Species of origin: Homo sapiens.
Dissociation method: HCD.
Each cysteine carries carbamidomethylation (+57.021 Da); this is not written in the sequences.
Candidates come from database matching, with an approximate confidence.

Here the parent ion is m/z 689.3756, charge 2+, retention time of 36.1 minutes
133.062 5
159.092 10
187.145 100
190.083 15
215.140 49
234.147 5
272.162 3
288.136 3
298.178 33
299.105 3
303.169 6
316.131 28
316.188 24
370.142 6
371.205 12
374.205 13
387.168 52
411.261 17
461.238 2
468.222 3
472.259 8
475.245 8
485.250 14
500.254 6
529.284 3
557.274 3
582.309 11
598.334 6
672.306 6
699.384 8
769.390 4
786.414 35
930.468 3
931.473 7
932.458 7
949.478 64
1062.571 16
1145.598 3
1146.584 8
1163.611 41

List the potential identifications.
TITIYSTINHSK
Certainty: very high, 99%
Close rivals: nothing close

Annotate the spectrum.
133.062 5 n/a
159.092 10 n/a
187.145 100 a2
190.083 15 n/a
215.140 49 b2
234.147 5 y2
272.162 3 n/a
288.136 3 n/a
298.178 33 b3-H2O
299.105 3 n/a
303.169 6 n/a
316.131 28 n/a
316.188 24 b3
370.142 6 n/a
371.205 12 y3
374.205 13 n/a
387.168 52 n/a
411.261 17 b4-H2O
461.238 2 n/a
468.222 3 y4-NH3
472.259 8 n/a
475.245 8 y8++
485.250 14 y4
500.254 6 n/a
529.284 3 n/a
557.274 3 n/a
582.309 11 y10++
598.334 6 y5
672.306 6 n/a
699.384 8 y6
769.390 4 y7-NH3
786.414 35 y7
930.468 3 n/a
931.473 7 y8-H2O
932.458 7 y8-NH3
949.478 64 y8
1062.571 16 y9
1145.598 3 y10-H2O
1146.584 8 y10-NH3
1163.611 41 y10

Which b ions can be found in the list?
b2 and b3.

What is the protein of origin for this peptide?
SLAM family member 6 (SLAMF6, Q96DU3), residues 305 to 316.